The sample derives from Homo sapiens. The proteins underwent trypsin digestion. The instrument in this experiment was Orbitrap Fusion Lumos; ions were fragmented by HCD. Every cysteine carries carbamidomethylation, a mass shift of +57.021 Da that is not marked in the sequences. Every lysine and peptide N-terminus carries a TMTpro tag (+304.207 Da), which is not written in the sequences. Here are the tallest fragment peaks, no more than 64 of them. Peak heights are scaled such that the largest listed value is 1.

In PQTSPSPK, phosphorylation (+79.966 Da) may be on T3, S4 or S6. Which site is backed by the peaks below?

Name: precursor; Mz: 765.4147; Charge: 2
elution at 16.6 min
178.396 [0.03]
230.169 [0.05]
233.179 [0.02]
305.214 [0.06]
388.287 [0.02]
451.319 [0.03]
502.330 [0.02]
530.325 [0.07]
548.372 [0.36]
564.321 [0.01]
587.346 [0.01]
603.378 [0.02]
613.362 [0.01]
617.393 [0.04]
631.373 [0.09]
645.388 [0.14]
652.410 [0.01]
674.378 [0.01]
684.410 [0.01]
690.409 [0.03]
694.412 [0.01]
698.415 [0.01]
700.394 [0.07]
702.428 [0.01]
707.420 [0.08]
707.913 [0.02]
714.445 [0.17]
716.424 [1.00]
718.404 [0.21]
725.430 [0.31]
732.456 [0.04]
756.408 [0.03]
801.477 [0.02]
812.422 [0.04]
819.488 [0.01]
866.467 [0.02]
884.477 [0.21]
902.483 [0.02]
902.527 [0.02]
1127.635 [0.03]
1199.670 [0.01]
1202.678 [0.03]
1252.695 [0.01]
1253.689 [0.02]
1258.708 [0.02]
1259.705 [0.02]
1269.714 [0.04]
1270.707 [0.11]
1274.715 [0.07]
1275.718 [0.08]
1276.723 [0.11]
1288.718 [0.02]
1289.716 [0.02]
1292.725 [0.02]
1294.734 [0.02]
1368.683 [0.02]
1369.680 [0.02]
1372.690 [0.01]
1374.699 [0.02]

The modification is placed on S6, which gives PQTSPS(+79.97)PK. Take b(4) at 718.404 and y(4) at 812.422: this evidence fits S6 and not S4. Judged by b(3) at 631.373, b(4) at 718.404 and y(4) at 812.422, the fit is to S6 and not to T3.

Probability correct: 99%
Ion assignments: 305.214 tag ion, 451.319 y(1), 502.330 a(2), 530.325 b(2), 548.372 y(2), 603.378 a(3), 613.362 b(3)-H2O, 617.393 y(3)-H3PO4, 631.373 b(3), 690.409 a(4), 700.394 b(4)-H2O, 714.445 y(4)-H3PO4, 716.424 parent-H3PO4(2+), 718.404 b(4), 756.408 parent-H2O(2+), 801.477 y(5)-H3PO4, 812.422 y(4), 884.477 b(6)-H3PO4, 902.527 y(6)-H3PO4